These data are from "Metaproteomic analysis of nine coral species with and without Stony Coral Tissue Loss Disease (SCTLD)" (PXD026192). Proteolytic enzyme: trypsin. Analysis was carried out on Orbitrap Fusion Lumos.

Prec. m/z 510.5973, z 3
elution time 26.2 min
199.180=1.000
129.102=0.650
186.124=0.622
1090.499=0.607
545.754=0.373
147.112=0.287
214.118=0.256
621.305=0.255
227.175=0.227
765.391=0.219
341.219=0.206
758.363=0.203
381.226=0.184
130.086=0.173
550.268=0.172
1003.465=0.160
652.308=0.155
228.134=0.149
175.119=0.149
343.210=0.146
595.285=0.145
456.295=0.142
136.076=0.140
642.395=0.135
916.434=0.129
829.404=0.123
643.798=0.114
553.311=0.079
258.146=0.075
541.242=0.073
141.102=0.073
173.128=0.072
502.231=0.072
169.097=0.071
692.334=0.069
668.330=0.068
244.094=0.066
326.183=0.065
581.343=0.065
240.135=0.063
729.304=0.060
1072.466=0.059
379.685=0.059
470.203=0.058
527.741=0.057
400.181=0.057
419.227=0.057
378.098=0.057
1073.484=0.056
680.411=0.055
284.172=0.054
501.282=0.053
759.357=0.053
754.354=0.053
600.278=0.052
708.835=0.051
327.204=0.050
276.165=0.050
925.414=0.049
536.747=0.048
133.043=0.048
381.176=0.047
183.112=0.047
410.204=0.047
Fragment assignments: [(147.112, "y1 +K"), (419.227, "y4 +GSQ"), (550.268, "y5 +M"), (621.305, "y6 +A"), (758.363, "y7 +H"), (379.685, "y7++"), (829.404, "y8 +A"), (916.434, "y9 +S"), (1003.465, "y10 +S"), (502.231, "y10++"), (1090.499, "y11 +S"), (545.754, "y11++"), (595.285, "y12++ +V"), (652.308, "y13++ +N"), (227.175, "b2 +II"), (341.219, "b3 +N"), (692.334, "b14++"), (129.102, "y1-H2O"), (130.086, "y1-NH3"), (258.146, "y2-NH3"), (1073.484, "y11-NH3"), (536.747, "y11-H2O++"), (643.798, "y13-NH3++"), (199.180, "a2"), (765.391, "p++"), (186.124, "internal NV-CO"), (214.118, "internal NV"), (228.134, "internal IN"), (327.204, "internal INV")]
Candidate peptides:
* IINVSSSAHAMGSQK, 99%
Molecular formula: C63H108N20O22S
Calculated mass: 1528.7668 Da
Precursor error: +2.2 ppm
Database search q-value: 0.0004